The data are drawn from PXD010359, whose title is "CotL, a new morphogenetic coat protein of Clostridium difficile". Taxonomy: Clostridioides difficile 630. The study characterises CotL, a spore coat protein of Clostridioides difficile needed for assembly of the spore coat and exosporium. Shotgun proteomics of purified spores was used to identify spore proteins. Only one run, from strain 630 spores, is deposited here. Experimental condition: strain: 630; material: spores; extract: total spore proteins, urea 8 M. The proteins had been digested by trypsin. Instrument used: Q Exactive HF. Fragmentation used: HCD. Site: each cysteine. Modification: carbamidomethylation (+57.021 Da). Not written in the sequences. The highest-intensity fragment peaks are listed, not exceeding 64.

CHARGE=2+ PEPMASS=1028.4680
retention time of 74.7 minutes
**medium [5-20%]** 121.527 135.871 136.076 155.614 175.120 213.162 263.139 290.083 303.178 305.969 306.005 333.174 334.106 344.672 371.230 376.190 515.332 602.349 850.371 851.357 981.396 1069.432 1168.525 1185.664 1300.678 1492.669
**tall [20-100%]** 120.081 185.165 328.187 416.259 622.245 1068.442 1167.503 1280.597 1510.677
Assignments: 333.174: y3, 622.245: y5, 850.371: y7, 981.396: y8, 1068.442: y9, 1167.503: y10, 1280.597: y11, 1510.677: y13, 213.162: b2, 328.187: b3, 1492.669: y13-H2O, 185.165: a2, 290.083: CE internal, 334.106: DAM[Oxidation] internal
Best candidate: IVDAM[Oxidation]TELVSMDICEDAK
Assignment confidence: almost certain, 99%
Molecular formula: C84H142N20O33S3
Error: +0.2 ppm
Matched intensity: 59%
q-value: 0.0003
Source protein: Pyruvate:ferredoxin oxidoreductase (pfo, Q183B6)
Residues: 893-910
Organism: Clostridioides difficile
Measured neutral mass: 2054.921 Da